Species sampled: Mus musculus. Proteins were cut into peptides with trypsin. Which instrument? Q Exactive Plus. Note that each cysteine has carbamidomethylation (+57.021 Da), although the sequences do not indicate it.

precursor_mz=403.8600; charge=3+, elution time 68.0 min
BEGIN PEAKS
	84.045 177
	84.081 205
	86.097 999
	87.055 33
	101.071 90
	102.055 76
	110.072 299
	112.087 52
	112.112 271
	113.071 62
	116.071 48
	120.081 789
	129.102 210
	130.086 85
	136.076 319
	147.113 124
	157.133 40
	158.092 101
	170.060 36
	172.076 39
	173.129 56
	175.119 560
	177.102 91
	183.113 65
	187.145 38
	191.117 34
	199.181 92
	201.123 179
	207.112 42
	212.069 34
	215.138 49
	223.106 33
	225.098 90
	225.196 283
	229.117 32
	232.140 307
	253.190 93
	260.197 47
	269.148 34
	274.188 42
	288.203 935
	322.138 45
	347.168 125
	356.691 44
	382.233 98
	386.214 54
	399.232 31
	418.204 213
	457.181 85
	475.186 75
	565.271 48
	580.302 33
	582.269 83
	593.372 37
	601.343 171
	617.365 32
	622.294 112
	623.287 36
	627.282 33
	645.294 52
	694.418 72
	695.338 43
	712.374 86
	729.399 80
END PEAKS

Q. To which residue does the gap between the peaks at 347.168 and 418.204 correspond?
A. Measured gap 71.036 versus residue mass 71.037: a match to alanine (A).

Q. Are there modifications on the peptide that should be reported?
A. No, nothing to report.

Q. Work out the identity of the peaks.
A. 175.119 (y1 +R) | 232.140 (y2 +G) | 347.168 (y3 +D) | 418.204 (y4 +A) | 565.271 (y5 +F) | 622.294 (y6 +G) | 225.098 (b2 +HS) | 645.294 (b6) | 158.092 (y1-NH3) | 457.181 (b4-H2O) | 627.282 (b6-H2O) | 173.129 (internal SL-CO) | 183.113 (internal SL-H2O) | 201.123 (internal SL) | 86.097 (imm(L/I)) | 110.072 (imm(H)) | 112.087 (imm(R-NH3)) | 120.081 (imm(F)) | 136.076 (imm(Y))

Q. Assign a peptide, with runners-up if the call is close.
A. HSYSLGFADGR (prob. 99%)